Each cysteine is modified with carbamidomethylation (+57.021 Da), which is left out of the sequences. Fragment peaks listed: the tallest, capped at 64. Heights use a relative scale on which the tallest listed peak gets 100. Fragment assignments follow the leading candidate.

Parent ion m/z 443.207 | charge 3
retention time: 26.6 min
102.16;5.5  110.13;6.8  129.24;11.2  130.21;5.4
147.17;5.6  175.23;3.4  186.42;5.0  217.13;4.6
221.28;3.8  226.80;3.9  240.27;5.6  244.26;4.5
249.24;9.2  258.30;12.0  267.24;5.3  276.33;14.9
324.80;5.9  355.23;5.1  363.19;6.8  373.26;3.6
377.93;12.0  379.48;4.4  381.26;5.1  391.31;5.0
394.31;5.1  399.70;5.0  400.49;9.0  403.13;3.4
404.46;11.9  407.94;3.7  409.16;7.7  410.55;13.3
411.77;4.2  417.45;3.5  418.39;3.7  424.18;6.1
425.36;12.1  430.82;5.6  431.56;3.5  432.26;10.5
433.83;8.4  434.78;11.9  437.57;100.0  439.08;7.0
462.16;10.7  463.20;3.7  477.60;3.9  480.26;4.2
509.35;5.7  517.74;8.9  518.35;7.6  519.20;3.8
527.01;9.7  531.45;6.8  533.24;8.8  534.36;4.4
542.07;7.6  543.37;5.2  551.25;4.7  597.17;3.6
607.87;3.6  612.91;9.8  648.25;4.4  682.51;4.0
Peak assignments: prec-18^3+ 437.57; b5^2+ or y2 276.33; y1-18 129.24; b4-18 462.16; b9^2+ 527.01; b2-18 249.24; y10^3+ 400.49; b9-18^2+ 517.74; b5-18 533.24; immonium H 110.13; y1 147.17; b3 381.26; y3 391.31; b5 551.25; y5 648.25; b4 480.26
Assignment: EHNVAEEKDEK
Confidence: confident
Modified residues: none; Theoretical neutral mass: 1326.6052 Da; Intensity explained: 43%; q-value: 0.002; From protein: Syntaxin-binding protein 5 (Stxbp5, Q8K400); Protein's organism: Mus musculus; Precursor neutral mass: 1326.599 Da

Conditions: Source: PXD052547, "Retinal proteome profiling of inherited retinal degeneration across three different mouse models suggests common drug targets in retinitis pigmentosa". The sample was obtained from Mus musculus. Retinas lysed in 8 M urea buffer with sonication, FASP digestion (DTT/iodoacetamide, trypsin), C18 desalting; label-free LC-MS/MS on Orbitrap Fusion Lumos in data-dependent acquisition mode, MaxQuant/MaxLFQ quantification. Conditions of this sample: material: retina; genotype: RhoP23H/WT heterozygous; health: retinitis pigmentosa model (autosomal dominant). The peptides come from proteins digested with trypsin. Precursors were fragmented using HCD; instrument: Orbitrap Fusion Lumos. Fragments were measured at unit resolution, so match them within 0.5 m/z.